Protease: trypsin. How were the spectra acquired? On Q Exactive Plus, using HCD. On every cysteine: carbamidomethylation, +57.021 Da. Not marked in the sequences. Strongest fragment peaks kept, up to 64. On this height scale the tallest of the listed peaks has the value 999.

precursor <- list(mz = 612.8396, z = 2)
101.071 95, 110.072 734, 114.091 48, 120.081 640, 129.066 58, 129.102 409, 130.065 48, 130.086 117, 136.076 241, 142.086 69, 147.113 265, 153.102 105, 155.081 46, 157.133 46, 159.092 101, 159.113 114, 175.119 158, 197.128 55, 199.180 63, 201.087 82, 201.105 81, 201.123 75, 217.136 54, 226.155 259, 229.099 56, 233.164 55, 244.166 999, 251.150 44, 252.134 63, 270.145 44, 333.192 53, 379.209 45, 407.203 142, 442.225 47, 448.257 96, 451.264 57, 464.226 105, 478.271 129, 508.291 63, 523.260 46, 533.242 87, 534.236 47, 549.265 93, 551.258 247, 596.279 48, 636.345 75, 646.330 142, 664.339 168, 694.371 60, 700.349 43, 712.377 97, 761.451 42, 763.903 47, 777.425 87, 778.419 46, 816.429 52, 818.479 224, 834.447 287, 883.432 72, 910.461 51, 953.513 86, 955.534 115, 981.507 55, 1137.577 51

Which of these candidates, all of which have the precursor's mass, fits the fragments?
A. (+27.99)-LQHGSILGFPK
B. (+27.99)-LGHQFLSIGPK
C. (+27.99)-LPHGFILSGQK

A, (+27.99)-LQHGSILGFPK.

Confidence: 85%
Fragment matches: 101.07 is immonium Q; 110.07 is immonium H; 114.09 is a1; 120.08 is immonium F; 129.10 is y1-H2O; 130.09 is y1-NH3; 142.09 is b1; 147.11 is y1; 201.12 is internal SI; 226.16 is y2-H2O; 244.17 is y2; 252.13 is b2-H2O; 270.15 is b2; 379.21 is a3; 407.20 is b3; 448.26 is y4; 464.23 is b4; 478.27 is y9^2; 523.26 is a5; 533.24 is b5-H2O; 534.24 is b5-NH3; 551.26 is b5; 636.35 is a6; 646.33 is b6-H2O; 664.34 is b6; 761.45 is y7; 777.43 is b7; 816.43 is b8-H2O; 818.48 is y8; 834.45 is b8; 955.53 is y9; 981.51 is b9